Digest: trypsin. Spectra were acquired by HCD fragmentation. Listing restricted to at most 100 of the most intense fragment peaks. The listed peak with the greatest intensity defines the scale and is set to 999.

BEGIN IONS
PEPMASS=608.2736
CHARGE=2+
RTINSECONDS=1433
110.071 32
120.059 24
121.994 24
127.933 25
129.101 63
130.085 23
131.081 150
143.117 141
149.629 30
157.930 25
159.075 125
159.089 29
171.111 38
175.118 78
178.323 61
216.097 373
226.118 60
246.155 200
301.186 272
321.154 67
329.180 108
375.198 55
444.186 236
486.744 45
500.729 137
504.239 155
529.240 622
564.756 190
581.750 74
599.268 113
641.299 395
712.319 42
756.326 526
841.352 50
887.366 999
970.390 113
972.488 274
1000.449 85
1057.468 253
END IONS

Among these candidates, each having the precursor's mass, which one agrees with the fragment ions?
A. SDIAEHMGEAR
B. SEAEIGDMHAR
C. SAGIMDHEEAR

Best fit: C
Matched b and y ions: 6 for A, 4 for B and 19 for C.

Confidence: 0.99
Ions assigned: 175.12 y(1); 246.16 y(2); 375.20 y(3); 504.24 y(4); 641.30 y(5); 321.15 y(5)^2; 756.33 y(6); 887.37 y(7); 444.19 y(7)^2; 1000.45 y(8); 500.73 y(8)^2; 1057.47 y(9); 529.24 y(9)^2; 564.76 y(10)^2; 159.08 b(2); 216.10 b(3); 329.18 b(4); 841.35 b(8); 970.39 b(9); 131.08 a(2); 301.19 a(4); 599.27 parent-H2O^2; 143.12 internal GI-CO; 171.11 internal GI; 110.07 H immonium